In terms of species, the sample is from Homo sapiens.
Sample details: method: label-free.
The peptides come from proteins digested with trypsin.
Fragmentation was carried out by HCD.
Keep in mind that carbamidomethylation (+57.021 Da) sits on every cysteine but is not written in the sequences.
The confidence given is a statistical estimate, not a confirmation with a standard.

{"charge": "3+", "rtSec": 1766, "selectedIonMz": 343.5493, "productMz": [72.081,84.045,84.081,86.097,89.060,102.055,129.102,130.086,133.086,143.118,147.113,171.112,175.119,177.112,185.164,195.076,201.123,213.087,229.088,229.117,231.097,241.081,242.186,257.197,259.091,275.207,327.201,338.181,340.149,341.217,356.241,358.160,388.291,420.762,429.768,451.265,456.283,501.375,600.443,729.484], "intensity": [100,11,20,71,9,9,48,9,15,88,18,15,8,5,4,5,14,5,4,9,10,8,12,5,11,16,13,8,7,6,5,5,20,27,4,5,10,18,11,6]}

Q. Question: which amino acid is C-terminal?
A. Residue: lysine (K).

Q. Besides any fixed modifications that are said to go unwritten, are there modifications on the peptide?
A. No reportable modification.

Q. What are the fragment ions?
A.
- 72.081: imm(V)
- 84.045: imm(E-H2O)
- 84.081: imm(K-NH3)
- 86.097: imm(L/I)
- 102.055: imm(E)
- 129.102: y1-H2O
- 130.086: y1-NH3
- 143.118: a2
- 147.113: y1
- 171.112: b2
- 201.123: VE-CO internal
- 229.117: VE internal
- 231.097: EE-CO internal
- 241.081: EE-H2O internal
- 242.186: LK internal
- 257.197: y2-H2O
- 259.091: EE internal
- 275.207: y2
- 340.149: VEE-H2O internal
- 356.241: y6-H2O²⁺
- 358.160: VEE internal
- 388.291: y3
- 420.762: y7-H2O²⁺
- 429.768: y7²⁺
- 501.375: y4
- 600.443: y5
- 729.484: y6

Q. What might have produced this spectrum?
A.
1. AVEEVILKK 0.99

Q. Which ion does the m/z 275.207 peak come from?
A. The m/z 275.207 peak is y2, meaning the last 2 residues (KK), charge 1+.